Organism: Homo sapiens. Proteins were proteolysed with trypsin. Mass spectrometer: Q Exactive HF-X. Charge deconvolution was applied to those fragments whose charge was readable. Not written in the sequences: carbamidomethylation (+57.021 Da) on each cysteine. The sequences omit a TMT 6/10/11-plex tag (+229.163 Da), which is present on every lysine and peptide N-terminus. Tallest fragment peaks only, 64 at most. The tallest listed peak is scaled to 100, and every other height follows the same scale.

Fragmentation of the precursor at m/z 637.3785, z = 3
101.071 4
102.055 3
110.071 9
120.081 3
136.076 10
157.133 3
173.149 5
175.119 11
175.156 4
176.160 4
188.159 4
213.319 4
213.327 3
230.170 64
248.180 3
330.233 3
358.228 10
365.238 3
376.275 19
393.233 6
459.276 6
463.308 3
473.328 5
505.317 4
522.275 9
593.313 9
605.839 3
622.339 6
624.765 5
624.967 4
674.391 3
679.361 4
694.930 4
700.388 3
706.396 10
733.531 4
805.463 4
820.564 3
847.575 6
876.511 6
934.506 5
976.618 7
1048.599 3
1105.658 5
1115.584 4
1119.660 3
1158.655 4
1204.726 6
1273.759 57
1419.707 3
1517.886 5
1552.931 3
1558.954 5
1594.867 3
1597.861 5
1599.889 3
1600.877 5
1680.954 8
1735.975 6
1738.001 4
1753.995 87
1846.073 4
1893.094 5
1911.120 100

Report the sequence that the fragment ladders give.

The 3+ precursor ion, m/z 637.3785, has neutral mass 1909.114 Da.

y series, reading in from the C-terminus, initial value water plus a proton (19.018):
y1 376.275: +357.257 = K(+229.16)
y2 733.531: +357.256 = K(+229.16)
y3 847.575: +114.044 = N
y4 976.618: +129.043 = E
y5 1105.658: +129.040 = E
y6 1204.726: +99.068 = V
y ion 1517.886: +313.160 = an unresolved gap
Last y -> MH+ (whole peptide): 392.23 = Y with the terminal +229.16

b ladder (N-terminus first), start = proton (1.007):
b1 393.233: +392.226 = Y with the terminal +229.16
b2 522.275: +129.042 = E
b3 593.313: +71.038 = A
b4 706.396: +113.083 = L/I
b5 805.463: +99.067 = V
b6 934.506: +129.043 = E

Peptide matched to the spectrum: YEAIVEENKK, computed mass 1909.113 Da. The steps do not tell L from I, so the letters chosen there are not shown by the ladders.

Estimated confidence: very high, 99%
Ion assignments: {"102.055": "immonium E", "136.076": "immonium Y", "230.170": "tag ion", "365.238": "a1", "376.275": "y1", "393.233": "b1", "522.275": "b2", "593.313": "b3", "694.930": "y8^2", "706.396": "b4", "733.531": "y2", "805.463": "b5", "847.575": "y3", "934.506": "b6", "976.618": "y4", "1105.658": "y5", "1204.726": "y6", "1517.886": "y9"}